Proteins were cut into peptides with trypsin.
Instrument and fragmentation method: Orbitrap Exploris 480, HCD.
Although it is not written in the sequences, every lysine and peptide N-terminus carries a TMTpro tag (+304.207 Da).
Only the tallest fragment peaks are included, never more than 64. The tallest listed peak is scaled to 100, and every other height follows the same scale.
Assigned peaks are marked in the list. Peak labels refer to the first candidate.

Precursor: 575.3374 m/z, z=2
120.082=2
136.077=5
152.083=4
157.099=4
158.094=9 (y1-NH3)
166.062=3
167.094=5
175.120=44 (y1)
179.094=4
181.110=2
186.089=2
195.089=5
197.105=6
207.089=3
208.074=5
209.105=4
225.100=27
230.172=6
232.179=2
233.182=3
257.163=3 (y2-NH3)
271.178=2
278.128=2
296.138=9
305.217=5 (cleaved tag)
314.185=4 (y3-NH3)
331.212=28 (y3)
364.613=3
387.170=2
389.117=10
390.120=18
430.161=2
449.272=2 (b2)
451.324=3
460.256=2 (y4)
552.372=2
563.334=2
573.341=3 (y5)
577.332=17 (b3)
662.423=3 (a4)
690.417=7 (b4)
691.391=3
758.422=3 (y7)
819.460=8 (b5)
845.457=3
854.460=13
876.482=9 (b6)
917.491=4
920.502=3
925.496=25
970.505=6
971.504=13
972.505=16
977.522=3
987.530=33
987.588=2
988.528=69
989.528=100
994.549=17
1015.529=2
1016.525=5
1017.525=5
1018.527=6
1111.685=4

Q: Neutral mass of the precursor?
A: First m/z − 1.00728, then × 2: 1148.660 Da.

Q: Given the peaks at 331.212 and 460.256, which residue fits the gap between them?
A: The gap amounts to 129.044; the matching residue is glutamate (E) at residue mass 129.043.

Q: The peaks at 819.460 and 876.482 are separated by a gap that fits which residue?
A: Peak-to-peak difference 57.022; matches glycine (G), residue mass 57.021.

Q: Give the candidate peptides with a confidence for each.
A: SGQIEGVR
Confidence: near certain

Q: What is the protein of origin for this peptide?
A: Bromodomain and WD repeat-containing protein 3 (Brwd3, A2AHJ4), residues 701 to 708; the same sequence is also encoded elsewhere (other genes: 1).

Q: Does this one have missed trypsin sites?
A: None.